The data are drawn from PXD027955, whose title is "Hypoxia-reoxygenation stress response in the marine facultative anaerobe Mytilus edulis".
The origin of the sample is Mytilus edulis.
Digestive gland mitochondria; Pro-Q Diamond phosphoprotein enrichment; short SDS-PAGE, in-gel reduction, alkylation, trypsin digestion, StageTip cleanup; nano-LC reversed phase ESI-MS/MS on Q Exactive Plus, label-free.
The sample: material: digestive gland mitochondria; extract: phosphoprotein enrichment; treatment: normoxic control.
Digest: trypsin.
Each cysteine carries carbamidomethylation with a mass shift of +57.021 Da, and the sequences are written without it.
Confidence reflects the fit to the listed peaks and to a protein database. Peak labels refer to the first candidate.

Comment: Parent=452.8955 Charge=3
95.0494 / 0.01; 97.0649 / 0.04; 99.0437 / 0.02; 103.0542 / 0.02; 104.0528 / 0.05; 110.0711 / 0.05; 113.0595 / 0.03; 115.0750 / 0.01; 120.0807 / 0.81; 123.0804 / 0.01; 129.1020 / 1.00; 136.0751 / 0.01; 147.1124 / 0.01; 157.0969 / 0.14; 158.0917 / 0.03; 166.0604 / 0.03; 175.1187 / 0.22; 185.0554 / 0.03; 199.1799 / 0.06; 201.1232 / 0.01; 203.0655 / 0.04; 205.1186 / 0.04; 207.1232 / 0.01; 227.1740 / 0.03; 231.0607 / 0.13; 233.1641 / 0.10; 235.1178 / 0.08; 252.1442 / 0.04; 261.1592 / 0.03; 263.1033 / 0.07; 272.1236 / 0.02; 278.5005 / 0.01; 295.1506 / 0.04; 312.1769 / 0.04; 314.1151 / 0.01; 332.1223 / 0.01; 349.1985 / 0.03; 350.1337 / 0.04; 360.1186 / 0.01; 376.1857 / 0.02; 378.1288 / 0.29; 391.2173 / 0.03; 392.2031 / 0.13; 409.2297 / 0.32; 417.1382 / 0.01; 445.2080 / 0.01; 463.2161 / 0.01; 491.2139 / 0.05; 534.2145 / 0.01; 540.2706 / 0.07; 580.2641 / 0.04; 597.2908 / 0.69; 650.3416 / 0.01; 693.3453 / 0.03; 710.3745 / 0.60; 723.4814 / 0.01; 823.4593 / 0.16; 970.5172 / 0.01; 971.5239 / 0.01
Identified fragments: 104.0528 -> imm(M), 110.0711 -> imm(H), 120.0807 -> imm(F), 129.1020 -> a2, 157.0969 -> b2, 158.0917 -> y1-17, 175.1187 -> y1, 199.1799 -> int(II-28), 203.0655 -> int(DD-28), 205.1186 -> y3(2+), 207.1232 -> int(PH-28), 227.1740 -> int(II), 231.0607 -> int(DD), 233.1641 -> int(FI-28), 235.1178 -> int(PH), 261.1592 -> int(FI), 263.1033 -> int(DF), 272.1236 -> b3, 295.1506 -> y2-17, 312.1769 -> y2, 376.1857 -> int(DFI), 378.1288 -> int(DDF), 391.2173 -> y3-18, 392.2031 -> y3-17, 409.2297 -> y3, 491.2139 -> int(DDFI), 534.2145 -> b5, 540.2706 -> y4, 580.2641 -> y5-17, 597.2908 -> y5, 693.3453 -> y6-17, 710.3745 -> y6, 823.4593 -> y7
Peptide call: GVDDFIIGMPHR
Confidence in the match: 99%
Theoretical neutral mass: 1355.6656 Da | Precursor mass error: -0.7 ppm | Matched intensity: 92% | Backbone bonds with an ion: 9 of 11 | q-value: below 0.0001 | Species: Mytilus edulis | Neutral mass: 1355.665 Da